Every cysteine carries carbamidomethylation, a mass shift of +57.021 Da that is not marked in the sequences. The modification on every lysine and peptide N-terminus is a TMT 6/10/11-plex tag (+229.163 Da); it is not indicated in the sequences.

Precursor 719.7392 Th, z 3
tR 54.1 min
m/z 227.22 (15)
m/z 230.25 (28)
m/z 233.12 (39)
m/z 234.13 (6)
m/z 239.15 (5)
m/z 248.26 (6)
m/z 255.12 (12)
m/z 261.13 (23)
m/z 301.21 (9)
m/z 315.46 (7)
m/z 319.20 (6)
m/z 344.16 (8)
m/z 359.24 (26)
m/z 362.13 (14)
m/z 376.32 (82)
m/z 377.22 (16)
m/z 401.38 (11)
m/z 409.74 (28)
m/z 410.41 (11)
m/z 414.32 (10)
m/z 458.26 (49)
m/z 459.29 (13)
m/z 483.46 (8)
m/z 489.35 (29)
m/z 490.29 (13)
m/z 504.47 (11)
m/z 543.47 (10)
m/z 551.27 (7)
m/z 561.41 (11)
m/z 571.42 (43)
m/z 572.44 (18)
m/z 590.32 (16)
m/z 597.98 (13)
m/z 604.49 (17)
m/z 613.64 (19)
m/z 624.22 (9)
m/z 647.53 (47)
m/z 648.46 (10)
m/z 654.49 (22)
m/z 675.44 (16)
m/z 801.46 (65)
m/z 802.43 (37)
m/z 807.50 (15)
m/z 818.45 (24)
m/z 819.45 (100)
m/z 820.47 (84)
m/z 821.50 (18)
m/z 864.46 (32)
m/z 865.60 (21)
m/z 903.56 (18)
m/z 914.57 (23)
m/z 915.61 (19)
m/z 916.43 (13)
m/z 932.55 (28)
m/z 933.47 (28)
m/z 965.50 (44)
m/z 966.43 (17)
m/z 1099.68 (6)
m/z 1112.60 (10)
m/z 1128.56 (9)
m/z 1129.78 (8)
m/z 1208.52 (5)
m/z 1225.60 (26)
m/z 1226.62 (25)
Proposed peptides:
1) EVIFTIPYTGCGTIK (confidence 99%)
Elemental formula: C94[13C]8H163N19[15N]2O27S
Calculated monoisotopic mass: 2156.1957 Da
Precursor error: +0.0 ppm
Cleavages seen: 12 of 14
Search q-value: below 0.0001
Protein match: Scavenger receptor cysteine-rich domain-containing protein DMBT1 (Dmbt1, Q60997)
Residues: 1795-1809
Organism: Mus musculus
Marked peaks:
359.24	b1+
376.32	y1+
377.22	y1+ iso1
458.26	b2+
459.29	b2+ iso1
483.46	y7++
489.35	y2+
571.42	b3+
572.44	b3+ iso1
590.32	y3+
604.49	y9-H2O++
613.64	y9++
647.53	b9++ or y4+
801.46	b5-H2O+
802.43	b5-H2O+ iso1
807.50	y5+
819.45	b5+
864.46	y6+
865.60	y6+ iso1
914.57	b6-H2O+
932.55	b6+
965.50	y7+
966.43	y7+ iso1
1128.56	y8+
1208.52	y9-NH3+
1225.60	y9+
1226.62	y9+ iso1

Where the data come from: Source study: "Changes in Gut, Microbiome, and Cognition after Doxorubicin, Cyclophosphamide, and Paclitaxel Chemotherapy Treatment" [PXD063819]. This one is from Mus musculus. Mice were treated with chemotherapy (doxorubicin, cyclophosphamide and paclitaxel) to relate intestinal inflammation, gut microbiome changes and cognitive changes. Proteins were quantified in one TMT multiplex combining treated and control samples, split into basic-pH super-fractions. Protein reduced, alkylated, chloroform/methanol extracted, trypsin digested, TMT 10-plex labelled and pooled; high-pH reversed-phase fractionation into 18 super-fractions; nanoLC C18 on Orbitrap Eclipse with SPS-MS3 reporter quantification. enzyme=trypsin. What were the spectra measured on? Orbitrap Eclipse. Fragment m/z values are accurate only to about 0.5.